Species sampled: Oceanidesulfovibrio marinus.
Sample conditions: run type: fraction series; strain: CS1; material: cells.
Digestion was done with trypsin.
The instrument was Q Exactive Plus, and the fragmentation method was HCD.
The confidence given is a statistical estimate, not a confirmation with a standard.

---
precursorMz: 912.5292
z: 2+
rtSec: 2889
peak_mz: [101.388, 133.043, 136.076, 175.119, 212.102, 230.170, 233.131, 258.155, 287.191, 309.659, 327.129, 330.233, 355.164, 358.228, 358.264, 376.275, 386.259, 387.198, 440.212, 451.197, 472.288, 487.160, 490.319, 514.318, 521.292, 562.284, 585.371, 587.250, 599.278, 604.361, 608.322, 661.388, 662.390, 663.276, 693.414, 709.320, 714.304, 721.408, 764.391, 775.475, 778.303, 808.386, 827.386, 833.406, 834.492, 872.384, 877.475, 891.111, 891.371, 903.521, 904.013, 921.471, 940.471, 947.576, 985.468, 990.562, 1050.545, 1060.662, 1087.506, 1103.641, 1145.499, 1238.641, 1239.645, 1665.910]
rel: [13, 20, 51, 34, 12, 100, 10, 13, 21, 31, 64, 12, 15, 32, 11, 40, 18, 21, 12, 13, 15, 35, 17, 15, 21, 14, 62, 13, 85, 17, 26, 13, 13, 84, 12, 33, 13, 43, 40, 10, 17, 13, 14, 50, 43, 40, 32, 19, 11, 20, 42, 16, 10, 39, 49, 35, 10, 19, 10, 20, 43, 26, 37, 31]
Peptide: [+229.1629]-GAYSLILLC[+57.0215]NNK[+229.1629]
Probability correct: 99%
Molecular formula: C76[13C]8H140N18[15N]2O22S
Monoisotopic mass: 1823.0381 Da
Share of listed intensity explained: 40%
Cleavages seen: 11 of 11
From protein: Amidophosphoribosyltransferase (purF, A0A6P1ZEC1)
Location: 162-173
Taxon: Oceanidesulfovibrio marinus
Order taken from the database: none
Interpreted peaks:
mz,ion
376.275,y1+
490.319,y2+
604.361,y3+
764.391,y4+
877.475,y5+
990.562,y6+
1103.641,y7+
287.191,b1+
358.228,b2+
521.292,b3+
608.322,b4+
721.408,b5+
834.492,b6+
947.576,b7+
1060.662,b8+
358.264,y1-H2O+
330.233,a2+
693.414,a5+
903.521,precursor-H2O++
904.013,precursor-NH3++
133.043,immonium C(cam)
136.076,immonium Y
230.170,tag ion
Another precursor seems to contribute: [+229.1629]-GVQFIGAGYDIPSIR, 2+, precursor 911.51. Ions: y1+ 175.119, b2+ 386.259, y4+ 472.288, b3+ 514.318, y5+ 585.371, b4+ 661.388